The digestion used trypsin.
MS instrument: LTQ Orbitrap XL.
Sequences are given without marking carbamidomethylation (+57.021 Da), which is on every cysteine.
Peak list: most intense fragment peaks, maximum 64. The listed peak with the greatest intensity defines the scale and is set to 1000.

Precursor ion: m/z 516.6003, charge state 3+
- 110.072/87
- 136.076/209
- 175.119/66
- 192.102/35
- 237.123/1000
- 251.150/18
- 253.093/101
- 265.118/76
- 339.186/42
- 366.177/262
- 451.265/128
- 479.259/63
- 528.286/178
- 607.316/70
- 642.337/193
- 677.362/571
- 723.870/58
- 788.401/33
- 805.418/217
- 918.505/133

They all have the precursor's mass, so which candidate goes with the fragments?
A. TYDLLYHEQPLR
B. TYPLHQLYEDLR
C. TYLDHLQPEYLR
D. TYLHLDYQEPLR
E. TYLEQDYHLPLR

TYLDHLQPEYLR, listed as C.

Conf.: secure, 99%
Labelled peaks:
110.07  H immonium
136.08  Y immonium
175.12  y1
237.12  a2
251.15  int(HL)
253.09  int(DH)
265.12  b2
339.19  y5^2+
366.18  int(LDH)
451.27  y3
479.26  int(LDHL)
528.29  y8^2+
642.34  y10^2+
677.36  y5
723.87  y11^2+
788.40  y6-NH3
805.42  y6
918.51  y7